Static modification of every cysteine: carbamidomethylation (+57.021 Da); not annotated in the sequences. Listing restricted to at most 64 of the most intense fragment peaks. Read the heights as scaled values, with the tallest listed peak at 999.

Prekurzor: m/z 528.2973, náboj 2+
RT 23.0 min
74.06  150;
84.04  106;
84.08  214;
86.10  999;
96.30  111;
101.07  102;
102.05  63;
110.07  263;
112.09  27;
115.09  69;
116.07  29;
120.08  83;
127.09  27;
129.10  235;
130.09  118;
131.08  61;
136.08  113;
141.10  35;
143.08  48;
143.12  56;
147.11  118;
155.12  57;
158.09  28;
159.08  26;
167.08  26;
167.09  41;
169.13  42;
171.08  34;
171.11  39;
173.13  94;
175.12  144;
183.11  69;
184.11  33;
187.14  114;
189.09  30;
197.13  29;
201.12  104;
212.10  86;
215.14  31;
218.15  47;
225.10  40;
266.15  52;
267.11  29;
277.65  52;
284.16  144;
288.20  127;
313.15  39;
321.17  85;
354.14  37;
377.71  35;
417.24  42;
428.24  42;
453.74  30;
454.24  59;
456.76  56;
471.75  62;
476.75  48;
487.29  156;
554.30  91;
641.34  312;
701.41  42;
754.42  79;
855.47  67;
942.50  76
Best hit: ISTISHELR
Est. probability: 0.99
Mods: none
Error: +2.8 ppm
Organism: Escherichia coli
Precursor neutral mass: 1054.580 Da
Specificity: one end was not made by the enzyme
Residues whose order the peaks leave open: none
Peaks accounted for: 86.10 [L/I immonium], 641.34 [y_5], 110.07 [H immonium], 74.06 [T immonium], 175.12 [y_1], 284.16 [b_3-H2O], 288.20 [y_2], 187.14 [TI-CO internal], 84.04 [E-H2O immonium], 201.12 [b_2], 173.13 [a_2], 554.30 [y_4], 321.17 [y_5++], 754.42 [y_6], 942.50 [y_8], 183.11 [b_2-H2O], 855.47 [y_7], 102.05 [E immonium], 471.75 [y_8++], 277.65 [y_4++], 417.24 [y_3], 428.24 [y_7++], 225.10 [SH internal], 354.14 [SHE internal], 377.71 [y_6++], 171.08 [ST-H2O internal], 215.14 [TI internal], 189.09 [ST internal], 267.11 [HE internal], 197.13 [TI-H2O internal], 158.09 [y_1-NH3], 112.09 [R-NH3 immonium]

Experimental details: The sample was sourced from Escherichia coli. Digest: trypsin. Instrument = Q Exactive; fragmentation = HCD.